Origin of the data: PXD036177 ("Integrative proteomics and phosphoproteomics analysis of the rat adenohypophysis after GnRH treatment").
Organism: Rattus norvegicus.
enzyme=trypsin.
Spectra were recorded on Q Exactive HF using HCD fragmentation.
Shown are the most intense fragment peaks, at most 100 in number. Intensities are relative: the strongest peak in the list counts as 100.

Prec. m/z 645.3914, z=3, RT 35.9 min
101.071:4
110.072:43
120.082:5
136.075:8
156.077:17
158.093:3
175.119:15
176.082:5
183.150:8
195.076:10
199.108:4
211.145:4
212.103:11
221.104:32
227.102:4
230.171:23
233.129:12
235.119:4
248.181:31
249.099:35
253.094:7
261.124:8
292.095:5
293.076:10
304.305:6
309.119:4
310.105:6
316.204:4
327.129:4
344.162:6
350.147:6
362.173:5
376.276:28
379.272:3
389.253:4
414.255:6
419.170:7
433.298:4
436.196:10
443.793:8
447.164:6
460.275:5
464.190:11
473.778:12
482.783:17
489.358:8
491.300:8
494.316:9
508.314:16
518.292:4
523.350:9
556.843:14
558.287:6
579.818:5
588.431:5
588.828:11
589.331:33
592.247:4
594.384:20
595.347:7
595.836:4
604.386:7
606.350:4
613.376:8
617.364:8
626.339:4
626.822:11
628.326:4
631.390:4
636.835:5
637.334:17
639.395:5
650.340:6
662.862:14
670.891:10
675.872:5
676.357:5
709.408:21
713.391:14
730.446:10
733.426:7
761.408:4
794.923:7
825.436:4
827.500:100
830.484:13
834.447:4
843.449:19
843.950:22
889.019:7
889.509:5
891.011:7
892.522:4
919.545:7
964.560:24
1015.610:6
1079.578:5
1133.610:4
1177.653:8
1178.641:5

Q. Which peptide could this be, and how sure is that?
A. [+229.1629]-K[+229.1629]AVEEPLN[+0.9840]AFK[+229.1629]
Reliability: secure, 99%

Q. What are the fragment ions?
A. 120.082 immonium F; 230.171 whole tag; 376.276 y1+; 379.272 b3++; 443.793 b4++; 460.275 y6++; 508.314 b5++; 523.350 y2+; 556.843 b6++; 594.384 y3+; 604.386 b7-H2O++; 613.376 b7++; 639.395 p-H2O+++; 670.891 b8++; 709.408 y4+; 919.545 y6+; 1015.610 b5+; 1177.653 y8+

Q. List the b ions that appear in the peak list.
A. b3, b4, b5, b6, b7 and b8.

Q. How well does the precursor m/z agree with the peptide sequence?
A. Taking 645.3904 as the calculated m/z, the error equals +1.6 ppm.

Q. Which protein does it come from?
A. Isoform 2 of Leukocyte surface antigen CD47 (Cd47, P97829-2), residues 299 to 309 (not unique: other genes encoding it, 1).

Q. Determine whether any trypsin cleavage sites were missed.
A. Count: 1. Location: after K1.